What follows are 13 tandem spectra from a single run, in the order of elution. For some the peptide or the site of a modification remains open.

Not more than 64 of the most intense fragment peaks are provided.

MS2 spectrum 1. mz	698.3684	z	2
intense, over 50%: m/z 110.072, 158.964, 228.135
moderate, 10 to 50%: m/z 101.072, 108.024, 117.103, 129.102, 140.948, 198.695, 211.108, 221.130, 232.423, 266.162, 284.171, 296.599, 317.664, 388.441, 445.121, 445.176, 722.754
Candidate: VQQEKQELEHK
Confidence: possible, 60%
Precursor neutral mass: 1394.722 Da
Fragment matches:
101.072  imm(Q)
110.072  imm(H)
129.102  y_1-H2O
211.108  b_2-NH3
228.135  b_2
266.162  y_2-H2O
284.171  y_2

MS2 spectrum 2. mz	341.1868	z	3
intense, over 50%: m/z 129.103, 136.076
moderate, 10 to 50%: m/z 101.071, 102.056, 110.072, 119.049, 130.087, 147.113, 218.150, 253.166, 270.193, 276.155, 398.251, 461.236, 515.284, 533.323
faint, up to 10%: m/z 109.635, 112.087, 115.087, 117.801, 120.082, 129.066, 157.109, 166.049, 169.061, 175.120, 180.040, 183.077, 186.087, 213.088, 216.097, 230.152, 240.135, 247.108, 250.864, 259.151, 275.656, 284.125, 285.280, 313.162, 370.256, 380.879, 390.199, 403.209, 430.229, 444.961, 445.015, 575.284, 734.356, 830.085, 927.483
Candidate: LRQYANEK
Confidence: probable, 95%
PTMs: none
Intensity explained: 63%
Precursor neutral mass: 1020.539 Da
Fragment matches:
101.071  imm(Q)
102.056  imm(E)
112.087  imm(R-NH3)
129.103  y_1-H2O
130.087  y_1-NH3
136.076  imm(Y)
147.113  y_1
186.087  int(AN)
253.166  b_2-NH3
270.193  b_2
276.155  y_2
370.256  a_3
390.199  y_3
398.251  b_3
461.236  y_4

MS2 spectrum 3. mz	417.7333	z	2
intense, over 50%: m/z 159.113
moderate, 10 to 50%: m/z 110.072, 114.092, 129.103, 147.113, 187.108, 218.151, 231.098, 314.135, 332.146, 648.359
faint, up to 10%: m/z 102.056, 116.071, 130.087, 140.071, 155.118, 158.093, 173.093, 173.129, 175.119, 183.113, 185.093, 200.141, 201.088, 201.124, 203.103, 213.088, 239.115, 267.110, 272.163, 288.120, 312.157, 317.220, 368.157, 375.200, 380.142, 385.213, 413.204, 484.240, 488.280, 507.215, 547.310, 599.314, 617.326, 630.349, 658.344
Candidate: SVTETVAK
Confidence: probable, 85%
PTMs: none
Intensity explained: 73%
Precursor neutral mass: 833.452 Da
Fragment matches:
102.056  imm(E)
129.103  y_1-H2O
130.087  y_1-NH3
147.113  y_1
159.113  a_2
187.108  b_2
200.141  y_2-H2O
201.124  y_2-NH3
203.103  int(TE-CO)
213.088  int(TE-H2O)
218.151  y_2
231.098  int(TE)
272.163  int(TVA)
314.135  int(TET-H2O)
317.220  y_3
332.146  int(TET)
547.310  y_5
630.349  y_6-H2O
648.359  y_6

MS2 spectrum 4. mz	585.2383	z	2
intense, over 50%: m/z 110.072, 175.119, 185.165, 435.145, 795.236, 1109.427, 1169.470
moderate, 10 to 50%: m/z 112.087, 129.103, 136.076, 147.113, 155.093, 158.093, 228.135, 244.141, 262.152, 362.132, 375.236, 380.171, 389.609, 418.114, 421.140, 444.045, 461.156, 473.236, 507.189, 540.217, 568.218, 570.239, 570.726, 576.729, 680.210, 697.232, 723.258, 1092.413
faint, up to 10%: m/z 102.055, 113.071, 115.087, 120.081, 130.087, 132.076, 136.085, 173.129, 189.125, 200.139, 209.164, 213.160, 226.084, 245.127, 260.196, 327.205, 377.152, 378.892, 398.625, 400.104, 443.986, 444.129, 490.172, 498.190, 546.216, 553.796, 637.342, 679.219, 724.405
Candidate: unknown
Precursor neutral mass: 1168.462 Da

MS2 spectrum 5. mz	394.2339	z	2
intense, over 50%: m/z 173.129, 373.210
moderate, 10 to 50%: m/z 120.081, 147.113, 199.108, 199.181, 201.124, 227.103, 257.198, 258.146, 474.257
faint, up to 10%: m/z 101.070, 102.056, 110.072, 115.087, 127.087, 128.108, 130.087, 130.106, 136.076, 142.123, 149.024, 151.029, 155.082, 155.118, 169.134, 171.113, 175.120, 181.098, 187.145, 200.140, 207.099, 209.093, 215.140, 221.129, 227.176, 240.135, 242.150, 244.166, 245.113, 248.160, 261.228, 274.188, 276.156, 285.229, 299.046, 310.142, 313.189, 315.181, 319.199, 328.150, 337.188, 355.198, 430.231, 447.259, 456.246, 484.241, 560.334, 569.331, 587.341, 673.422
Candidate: SLITPEK
Confidence: probable, 90%
PTMs: none
Intensity explained: 71%
Precursor neutral mass: 786.453 Da
Fragment matches:
102.056  imm(E)
130.087  y_1-NH3
147.113  y_1
171.113  int(TP-CO)
173.129  a_2
181.098  int(TP-H2O)
187.145  int(IT-CO)
199.108  int(TP)
199.181  int(LI-CO)
201.124  b_2
209.093  int(PE-H2O)
215.140  int(IT)
227.103  int(PE)
227.176  int(LI)
258.146  y_2-H2O
276.156  y_2
310.142  int(TPE-H2O)
328.150  int(TPE)
355.198  y_3-H2O
373.210  y_3
456.246  y_4-H2O
474.257  y_4
569.331  y_5-H2O
587.341  y_5

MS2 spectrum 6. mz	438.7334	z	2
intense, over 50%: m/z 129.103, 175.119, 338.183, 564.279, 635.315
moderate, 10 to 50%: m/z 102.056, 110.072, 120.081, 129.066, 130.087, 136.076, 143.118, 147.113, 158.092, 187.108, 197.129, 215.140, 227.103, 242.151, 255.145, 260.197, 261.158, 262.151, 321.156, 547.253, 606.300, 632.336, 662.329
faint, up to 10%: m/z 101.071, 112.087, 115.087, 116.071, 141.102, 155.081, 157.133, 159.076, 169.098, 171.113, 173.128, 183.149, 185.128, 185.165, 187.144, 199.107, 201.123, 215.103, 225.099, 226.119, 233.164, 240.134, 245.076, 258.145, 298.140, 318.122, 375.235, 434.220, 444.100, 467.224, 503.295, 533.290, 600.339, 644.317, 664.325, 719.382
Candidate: AGIAPEYR
Confidence: probable, 95%
PTMs: none
Intensity explained: 43%
Precursor neutral mass: 875.452 Da
Fragment matches:
101.071  a_2
102.056  imm(E)
112.087  imm(R-NH3)
129.066  b_2
136.076  imm(Y)
158.092  y_1-NH3
175.119  y_1
242.151  b_3
298.140  int(APE)
321.156  y_2-NH3
338.183  y_2
467.224  y_3
547.253  y_4-NH3
564.279  y_4
635.315  y_5

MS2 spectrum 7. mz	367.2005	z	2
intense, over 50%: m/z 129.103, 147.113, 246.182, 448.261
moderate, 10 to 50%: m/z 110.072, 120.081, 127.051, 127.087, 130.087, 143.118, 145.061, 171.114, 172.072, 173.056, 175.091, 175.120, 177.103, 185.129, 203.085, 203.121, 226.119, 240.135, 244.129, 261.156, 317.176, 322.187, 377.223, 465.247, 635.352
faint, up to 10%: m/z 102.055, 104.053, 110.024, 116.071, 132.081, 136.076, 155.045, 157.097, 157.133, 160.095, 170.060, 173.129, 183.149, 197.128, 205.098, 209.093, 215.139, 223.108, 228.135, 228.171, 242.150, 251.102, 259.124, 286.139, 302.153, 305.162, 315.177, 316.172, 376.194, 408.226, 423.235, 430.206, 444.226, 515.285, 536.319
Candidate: DGIAMVK
Confidence: likely, 75%
Precursor neutral mass: 732.386 Da
Fragment matches:
104.053  imm(M)
129.103  y_1-H2O
130.087  y_1-NH3
145.061  a_2
147.113  y_1
155.045  b_2-H2O
173.056  b_2
228.171  y_2-H2O
242.150  int(GIA)
246.182  y_2
286.139  b_3
302.153  int(AMV)
316.172  int(IAM)
377.223  y_3
448.261  y_4

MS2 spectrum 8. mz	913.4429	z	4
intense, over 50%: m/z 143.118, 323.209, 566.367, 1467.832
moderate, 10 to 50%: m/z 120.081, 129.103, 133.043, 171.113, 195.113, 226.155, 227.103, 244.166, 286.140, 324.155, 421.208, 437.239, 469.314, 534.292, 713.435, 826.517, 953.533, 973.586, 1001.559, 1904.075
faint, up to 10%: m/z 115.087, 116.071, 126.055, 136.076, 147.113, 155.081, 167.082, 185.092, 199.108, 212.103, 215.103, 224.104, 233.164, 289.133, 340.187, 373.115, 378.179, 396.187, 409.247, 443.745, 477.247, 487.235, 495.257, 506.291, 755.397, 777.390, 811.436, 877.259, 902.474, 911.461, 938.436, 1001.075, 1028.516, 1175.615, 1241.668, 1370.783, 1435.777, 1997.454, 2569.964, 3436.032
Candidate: no confident match
Precursor neutral mass: 3649.742 Da

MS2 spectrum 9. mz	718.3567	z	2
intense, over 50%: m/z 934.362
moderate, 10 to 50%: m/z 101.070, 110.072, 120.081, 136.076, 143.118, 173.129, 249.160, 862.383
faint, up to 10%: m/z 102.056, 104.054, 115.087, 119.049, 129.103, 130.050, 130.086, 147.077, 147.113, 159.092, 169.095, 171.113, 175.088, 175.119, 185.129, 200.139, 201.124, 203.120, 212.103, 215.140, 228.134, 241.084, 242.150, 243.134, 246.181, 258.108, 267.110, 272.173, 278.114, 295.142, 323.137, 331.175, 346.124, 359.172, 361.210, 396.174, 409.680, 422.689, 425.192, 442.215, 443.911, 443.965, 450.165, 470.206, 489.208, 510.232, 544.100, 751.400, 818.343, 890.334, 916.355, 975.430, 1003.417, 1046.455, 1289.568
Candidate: unknown
Precursor neutral mass: 1434.699 Da

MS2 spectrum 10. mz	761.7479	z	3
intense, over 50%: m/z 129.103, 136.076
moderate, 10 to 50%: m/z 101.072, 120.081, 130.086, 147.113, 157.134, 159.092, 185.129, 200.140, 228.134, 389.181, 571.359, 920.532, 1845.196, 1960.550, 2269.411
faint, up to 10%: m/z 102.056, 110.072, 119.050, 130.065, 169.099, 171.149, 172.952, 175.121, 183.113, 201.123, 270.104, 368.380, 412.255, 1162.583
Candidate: unassigned
Precursor neutral mass: 2282.222 Da

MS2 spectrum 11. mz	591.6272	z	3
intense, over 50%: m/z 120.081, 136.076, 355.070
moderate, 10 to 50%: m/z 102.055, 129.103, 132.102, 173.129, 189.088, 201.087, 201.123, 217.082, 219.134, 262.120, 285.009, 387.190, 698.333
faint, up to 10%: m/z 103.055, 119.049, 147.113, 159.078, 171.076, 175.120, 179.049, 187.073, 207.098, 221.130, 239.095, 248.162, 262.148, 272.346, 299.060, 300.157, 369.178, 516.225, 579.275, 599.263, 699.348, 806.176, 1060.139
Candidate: TDLGETVIAETFNYSL
Confidence: probable, 90%
PTMs: none
Intensity explained: 61%
Precursor neutral mass: 1771.860 Da
Fragment matches:
102.055  imm(E)
120.081  imm(F)
132.102  y_1
136.076  imm(Y)
159.078  int(GE-CO)
187.073  int(GE)
189.088  a_2
201.087  int(AE)
201.123  y_2-H2O
217.082  b_2
219.134  y_2
262.120  int(FN)
300.157  int(LGE)
369.178  b_4-H2O
387.190  b_4
516.225  b_5
599.263  b_6-H2O
698.333  b_7-H2O

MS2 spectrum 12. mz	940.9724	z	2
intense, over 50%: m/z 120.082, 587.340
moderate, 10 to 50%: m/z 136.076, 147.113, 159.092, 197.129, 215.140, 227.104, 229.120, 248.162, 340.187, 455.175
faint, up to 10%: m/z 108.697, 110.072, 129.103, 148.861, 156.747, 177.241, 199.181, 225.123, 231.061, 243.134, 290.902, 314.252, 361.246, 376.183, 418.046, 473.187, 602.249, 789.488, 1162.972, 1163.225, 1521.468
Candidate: EIDDFVEFWIPEITK
Confidence: probable, 90%
PTMs: none
Intensity explained: 76%
Precursor neutral mass: 1879.930 Da
Fragment matches:
120.082  imm(F)
129.103  y_1-H2O
147.113  y_1
159.092  imm(W)
215.140  a_2
225.123  b_2-H2O
227.104  int(PE)
229.120  int(ID)
231.061  int(DD)
243.134  b_2
248.162  y_2
340.187  int(IPE)
361.246  y_3
455.175  b_4-H2O
473.187  b_4
587.340  y_5
602.249  b_5-H2O

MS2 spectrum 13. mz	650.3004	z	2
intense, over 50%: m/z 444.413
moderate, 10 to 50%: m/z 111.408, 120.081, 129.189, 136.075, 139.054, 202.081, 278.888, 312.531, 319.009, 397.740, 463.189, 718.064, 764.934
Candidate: NSEEYEC[+57.0215]IKK
Confidence: unlikely, 30%
Precursor neutral mass: 1298.586 Da
Fragment matches:
136.075  imm(Y)
202.081  b_2

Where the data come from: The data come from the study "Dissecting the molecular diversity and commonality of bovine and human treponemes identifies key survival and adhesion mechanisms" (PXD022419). Conditions of this sample: material: cell pellet. The peptides come from proteins digested with trypsin. For these measurements the instrument was Q Exactive.